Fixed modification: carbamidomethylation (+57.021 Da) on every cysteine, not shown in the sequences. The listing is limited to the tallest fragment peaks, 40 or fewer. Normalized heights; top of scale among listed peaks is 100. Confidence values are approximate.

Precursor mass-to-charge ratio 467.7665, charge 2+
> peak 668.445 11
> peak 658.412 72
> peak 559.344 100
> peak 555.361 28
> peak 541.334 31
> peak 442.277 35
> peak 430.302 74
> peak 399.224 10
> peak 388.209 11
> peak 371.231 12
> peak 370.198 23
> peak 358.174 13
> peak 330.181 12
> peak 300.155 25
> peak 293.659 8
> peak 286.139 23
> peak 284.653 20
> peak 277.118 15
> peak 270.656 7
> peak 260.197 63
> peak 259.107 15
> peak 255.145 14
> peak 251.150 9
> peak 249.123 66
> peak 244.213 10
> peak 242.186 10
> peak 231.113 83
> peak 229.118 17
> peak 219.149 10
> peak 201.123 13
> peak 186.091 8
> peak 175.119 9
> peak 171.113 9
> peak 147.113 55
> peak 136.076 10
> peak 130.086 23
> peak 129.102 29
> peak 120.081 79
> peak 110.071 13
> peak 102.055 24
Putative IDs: {"EFVEGILK": "99%"}
PTMs: none | Elemental formula: C44H71N9O13 | Calculated monoisotopic mass: 933.5171 Da | Intensity explained: 70% | Backbone bonds with an ion: 5 of 7 | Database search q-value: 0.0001 | Precursor neutral mass: 933.518 Da | Residues whose order the peaks leave open: E1-F2, G5-I6
What each peak is: 102.055 a1+ | 120.081 imm F | 129.102 y1-H2O+ | 130.086 y1-NH3+ | 147.113 y1+ | 171.113 int. GI | 201.123 int. VE-CO | 229.118 int. VE | 242.186 y2-H2O+ | 249.123 a2+ | 259.107 b2-H2O+ | 260.197 y2+ | 277.118 b2+ | 286.139 int. VEG | 300.155 int. EGI | 358.174 b3-H2O+ | 399.224 int. VEGI | 430.302 y4+ | 541.334 y5-H2O+ | 559.344 y5+ | 658.412 y6+
Probably mixed in: HLHPTFLIAVPR (3+), giving 175.119 y1+ | 251.150 b2+ | 388.209 b3+ | 442.277 y4+ | 555.361 y5+ | 668.445 y6+

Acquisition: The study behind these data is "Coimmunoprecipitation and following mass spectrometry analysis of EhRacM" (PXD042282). The biological material was derived from Entamoeba histolytica HM-1:IMSS. Recorded for this sample: strain: HM-1:IMSS; material: trophozoites; genotype: empty vector (pEhEx-HA mock); treatment: DSP crosslinking; medium: BIS medium; extract: anti-HA co-immunoprecipitation eluate. Proteolytic enzyme: trypsin. MS instrument: Orbitrap Fusion Lumos.